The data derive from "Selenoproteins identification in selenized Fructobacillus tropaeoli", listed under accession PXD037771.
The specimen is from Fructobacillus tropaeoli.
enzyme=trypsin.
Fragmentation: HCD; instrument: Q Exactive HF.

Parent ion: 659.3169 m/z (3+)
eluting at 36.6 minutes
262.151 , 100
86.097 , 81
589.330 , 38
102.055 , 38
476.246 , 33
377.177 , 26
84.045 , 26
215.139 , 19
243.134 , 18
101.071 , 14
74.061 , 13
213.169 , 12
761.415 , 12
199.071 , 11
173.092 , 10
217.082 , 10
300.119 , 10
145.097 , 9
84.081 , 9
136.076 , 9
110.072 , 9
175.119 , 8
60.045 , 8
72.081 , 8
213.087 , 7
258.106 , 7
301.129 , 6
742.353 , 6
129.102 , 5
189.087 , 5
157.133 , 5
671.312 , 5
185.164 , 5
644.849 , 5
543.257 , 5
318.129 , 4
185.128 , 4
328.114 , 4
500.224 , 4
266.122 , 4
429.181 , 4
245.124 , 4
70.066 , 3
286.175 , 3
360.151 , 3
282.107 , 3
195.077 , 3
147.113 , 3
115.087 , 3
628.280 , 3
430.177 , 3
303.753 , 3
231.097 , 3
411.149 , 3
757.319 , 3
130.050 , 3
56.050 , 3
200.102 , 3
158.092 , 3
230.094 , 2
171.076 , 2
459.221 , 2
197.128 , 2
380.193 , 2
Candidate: LEYHQAQESETALVDSR, 0.99
Modified residues: none
Share of listed intensity explained: 87%
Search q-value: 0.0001
Protein match: DUF2508 family protein (FTRO_0070830, A0A3F3HGC7)
Position in protein: 30-46
Organism: Fructobacillus tropaeoli
Order not shown by the fragments: L1-E2, Y3-H4, Q7-E10, T11-A12
What each peak is: imm. S (60.045); imm. V (72.081); imm. T (74.061); imm. E-18 (84.045); imm. L/I (86.097); imm. Q (101.071); imm. E (102.055); imm. H (110.072); imm. Y (136.076); internal TA-28 (145.097); internal AL-28 (157.133); y(1)-17 (158.092); internal TA (173.092); y(1) (175.119); internal AL (185.128); internal ES-28 (189.087); internal ES-18 (199.071); internal QA (200.102); internal ET-18 (213.087); a(2) (215.139); internal ES (217.082); internal ET (231.097); b(2) (243.134); y(2)-17 (245.124); internal QE (258.106); y(2) (262.151); internal HQ (266.122); internal TAL (286.175); internal SET-18 (300.119); internal YH (301.129); internal SET (318.129); y(3)-17 (360.151); y(3) (377.177); y(4)-17 (459.221); y(4) (476.246); internal YHQA (500.224); b(4) (543.257); y(5) (589.330); b(5) (671.312); b(6) (742.353); y(7) (761.415)